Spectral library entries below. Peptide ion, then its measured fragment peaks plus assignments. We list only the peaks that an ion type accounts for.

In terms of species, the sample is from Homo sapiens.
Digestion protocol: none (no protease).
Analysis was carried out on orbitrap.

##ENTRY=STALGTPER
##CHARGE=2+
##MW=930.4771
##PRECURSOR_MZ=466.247
M/Z | height | ion
70.066 | 15 | imm. P
74.061 | 10 | imm. T
84.045 | 4 | imm. E-H2O
86.097 | 21 | imm. L/I
102.056 | 3 | imm. E
145.097 | 4 | internal TA-CO
157.134 | 11 | internal AL-CO
159.077 | 4 | internal GT
161.092 | 22 | a2
171.077 | 36 | b2-H2O
173.093 | 5 | internal TA
175.120 | 17 | y1
185.128 | 7 | internal AL
189.087 | 22 | b2
227.103 | 2 | internal PE
242.114 | 57 | b3-H2O
260.125 | 21 | b3
384.188 | 6 | y3-NH3
401.216 | 15 | y3
502.263 | 12 | y4
541.275 | 15 | y5-H2O
559.284 | 100 | y5
654.354 | 13 | y6-H2O
672.368 | 48 | y6
725.390 | 8 | y7-H2O
743.406 | 53 | y7
Match confidence: 99%

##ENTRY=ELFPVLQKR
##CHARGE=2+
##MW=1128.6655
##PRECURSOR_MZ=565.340
M/Z | height | ion
86.097 | 5 | imm. L/I
120.081 | 21 | imm. F
169.134 | 4 | internal PV-CO
175.120 | 9 | y1
197.130 | 4 | internal PV
215.139 | 16 | a2
225.123 | 3 | b2-H2O
243.134 | 18 | b2
245.129 | 1 | internal FP
303.215 | 1 | y2
431.272 | 3 | y3
544.359 | 10 | y4
643.427 | 9 | y5
723.456 | 1 | y6-NH3
740.480 | 100 | y6
887.549 | 29 | y7
Match confidence: 99%

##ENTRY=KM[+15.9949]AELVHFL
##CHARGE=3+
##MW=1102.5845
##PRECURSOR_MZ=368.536
M/Z | height | ion
84.045 | 20 | imm. E-H2O
84.082 | 27 | imm. K-NH3
86.097 | 100 | imm. L/I
101.108 | 3 | a1
110.072 | 41 | imm. H
120.081 | 30 | imm. F
201.088 | 3 | internal AE
209.140 | 6 | internal VH-CO
212.140 | 13 | b2-CH4SO
219.079 | 5 | internal M[+15.9949]A
237.135 | 50 | internal VH
257.140 | 7 | internal HF-CO
276.138 | 9 | b2
279.171 | 5 | y2
283.177 | 9 | b3-CH4SO
285.136 | 14 | internal HF
330.149 | 4 | b3-NH3
347.175 | 21 | b3
348.124 | 3 | internal M[+15.9949]AE
350.217 | 13 | internal LVH
384.203 | 25 | internal VHF
404.212 | 2 | b7-H2O++
412.218 | 10 | b4-CH4SO
416.230 | 28 | y3
448.224 | 3 | a4
458.208 | 5 | b4-H2O
476.218 | 24 | b4
497.288 | 4 | y4-H2O
515.297 | 23 | y4
628.377 | 6 | y5
670.364 | 3 | b6-H2O
688.366 | 4 | b6
Match confidence: 99%

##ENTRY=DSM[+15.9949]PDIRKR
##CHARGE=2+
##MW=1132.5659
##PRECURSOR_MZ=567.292
M/Z | height | ion
175.119 | 11 | y1
384.230 | 2 | y6-NH3++
558.785 | 2 | p-NH3++
572.404 | 22 | y4
767.459 | 4 | y6-NH3
784.478 | 9 | y6
895.466 | 3 | b8-CH4SO
954.550 | 32 | y8-CH4SO
959.473 | 2 | b8
1018.548 | 20 | y8
1133.577 | 100 | p
Match confidence: 99%

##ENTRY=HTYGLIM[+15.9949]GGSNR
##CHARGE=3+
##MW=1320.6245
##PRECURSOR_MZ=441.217
M/Z | height | ion
110.072 | 60 | imm. H
112.088 | 5 | imm. R-NH3
158.093 | 5 | y1-NH3
175.119 | 30 | y1
239.114 | 19 | b2
322.139 | 4 | internal TYG
376.194 | 5 | y3
433.216 | 14 | y4
459.198 | 18 | b4
472.227 | 4 | y5-H2O
473.211 | 5 | y5-NH3
490.238 | 96 | y5
544.288 | 23 | a5
554.268 | 71 | b5-H2O
572.285 | 65 | b5
573.277 | 100 | y6-CH4SO
637.273 | 44 | y6
657.371 | 8 | a6
667.356 | 10 | b6-H2O
685.367 | 36 | b6
Match confidence: 99%